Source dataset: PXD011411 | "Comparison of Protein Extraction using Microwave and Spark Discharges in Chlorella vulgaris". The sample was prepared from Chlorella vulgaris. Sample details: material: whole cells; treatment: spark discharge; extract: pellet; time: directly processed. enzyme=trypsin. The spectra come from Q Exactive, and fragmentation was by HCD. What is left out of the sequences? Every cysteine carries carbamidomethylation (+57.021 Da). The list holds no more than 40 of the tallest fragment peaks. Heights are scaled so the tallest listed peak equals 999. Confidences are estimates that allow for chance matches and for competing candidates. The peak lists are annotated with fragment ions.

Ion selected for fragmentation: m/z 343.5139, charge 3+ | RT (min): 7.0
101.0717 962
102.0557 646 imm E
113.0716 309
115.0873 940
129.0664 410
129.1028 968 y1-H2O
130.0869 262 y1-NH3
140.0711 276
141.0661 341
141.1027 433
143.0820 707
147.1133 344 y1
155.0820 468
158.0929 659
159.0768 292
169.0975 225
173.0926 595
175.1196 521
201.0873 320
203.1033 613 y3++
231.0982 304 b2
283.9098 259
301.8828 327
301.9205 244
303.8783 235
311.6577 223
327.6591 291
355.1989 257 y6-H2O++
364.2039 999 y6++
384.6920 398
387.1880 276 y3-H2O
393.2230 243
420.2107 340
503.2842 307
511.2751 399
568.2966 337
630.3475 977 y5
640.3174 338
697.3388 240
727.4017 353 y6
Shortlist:
1) TEAPPKEEK | 99%
Elemental formula: C44H73N11O17
Share of listed intensity explained: 34%
Bonds covered: 5 of 8
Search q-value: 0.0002
Source protein: Photosystem I reaction center subunit II, chloroplastic (D9Q98_007512, A0A9D4TLJ5)
Location: 39-47
Taxon: Chlorella vulgaris
Precursor neutral mass: 1027.520 Da
Stretches of unproven order: T1-E2, P5-K6